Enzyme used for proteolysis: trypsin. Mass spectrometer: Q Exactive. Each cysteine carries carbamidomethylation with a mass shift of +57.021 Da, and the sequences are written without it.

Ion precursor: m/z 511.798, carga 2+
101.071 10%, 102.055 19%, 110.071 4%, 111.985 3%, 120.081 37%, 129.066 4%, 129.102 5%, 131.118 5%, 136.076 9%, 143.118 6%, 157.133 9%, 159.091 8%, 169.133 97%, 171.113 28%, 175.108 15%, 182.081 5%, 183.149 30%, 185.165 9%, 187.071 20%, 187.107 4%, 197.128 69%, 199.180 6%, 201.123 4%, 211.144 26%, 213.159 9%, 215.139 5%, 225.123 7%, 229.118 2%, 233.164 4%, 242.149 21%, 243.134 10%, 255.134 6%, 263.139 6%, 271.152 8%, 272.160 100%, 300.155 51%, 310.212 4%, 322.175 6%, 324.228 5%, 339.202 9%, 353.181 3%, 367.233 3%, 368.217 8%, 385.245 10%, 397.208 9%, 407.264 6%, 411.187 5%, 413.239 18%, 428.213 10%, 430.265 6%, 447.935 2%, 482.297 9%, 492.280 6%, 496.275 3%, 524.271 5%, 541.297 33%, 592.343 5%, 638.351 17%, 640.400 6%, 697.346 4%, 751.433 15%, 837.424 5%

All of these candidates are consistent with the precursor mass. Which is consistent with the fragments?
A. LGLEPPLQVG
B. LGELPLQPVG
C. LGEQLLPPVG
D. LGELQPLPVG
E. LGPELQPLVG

D (LGELQPLPVG).

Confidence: 0.99
Peaks accounted for: 101.071: imm(Q); 102.055: imm(E); 143.118: a2; 171.113: b2; 175.108: y2; 272.160: y3; 300.155: b3; 310.212: internal-LPV; 339.202: internal-LQP; 367.233: y4-H2O; 385.245: y4; 407.264: internal-PLPV; 413.239: b4; 428.213: internal-GELQ; 482.297: y5; 524.271: b5-NH3; 541.297: b5; 638.351: b6; 751.433: b7